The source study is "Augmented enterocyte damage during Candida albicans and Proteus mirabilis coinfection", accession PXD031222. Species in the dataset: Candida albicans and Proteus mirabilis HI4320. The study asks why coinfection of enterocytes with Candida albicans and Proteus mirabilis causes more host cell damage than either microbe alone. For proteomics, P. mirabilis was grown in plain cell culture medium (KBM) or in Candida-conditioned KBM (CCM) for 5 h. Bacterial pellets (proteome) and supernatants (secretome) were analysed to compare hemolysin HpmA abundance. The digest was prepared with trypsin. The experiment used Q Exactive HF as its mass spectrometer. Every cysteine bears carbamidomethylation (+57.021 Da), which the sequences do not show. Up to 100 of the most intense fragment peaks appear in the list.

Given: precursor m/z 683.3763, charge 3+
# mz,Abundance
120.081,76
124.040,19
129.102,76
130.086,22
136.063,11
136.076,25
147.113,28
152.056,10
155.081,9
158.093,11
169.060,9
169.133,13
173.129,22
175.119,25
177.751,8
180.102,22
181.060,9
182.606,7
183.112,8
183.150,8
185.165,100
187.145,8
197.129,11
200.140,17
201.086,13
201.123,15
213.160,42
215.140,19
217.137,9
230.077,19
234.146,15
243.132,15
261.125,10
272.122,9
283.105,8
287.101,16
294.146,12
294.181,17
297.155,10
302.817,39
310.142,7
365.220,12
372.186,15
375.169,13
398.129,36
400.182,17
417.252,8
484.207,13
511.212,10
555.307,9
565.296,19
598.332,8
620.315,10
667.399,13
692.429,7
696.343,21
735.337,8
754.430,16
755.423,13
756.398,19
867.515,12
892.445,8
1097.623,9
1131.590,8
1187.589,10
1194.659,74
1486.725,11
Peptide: VLEGGGDILPTELSHINKR
Estimated confidence: 90%
Modifications: none
Share of listed intensity explained: 26%
Cleavages seen: 7 of 18
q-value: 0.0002
Stretches of unproven order: V1-L2, E3-L9, P10-E12, H15-I16, N17-K18
Peak assignments:
158.09,y1-17
175.12,y1
185.17,a2
213.16,b2
230.08,int GGD
417.25,y3
667.40,y5
754.43,y6
867.52,y7
1194.66,y10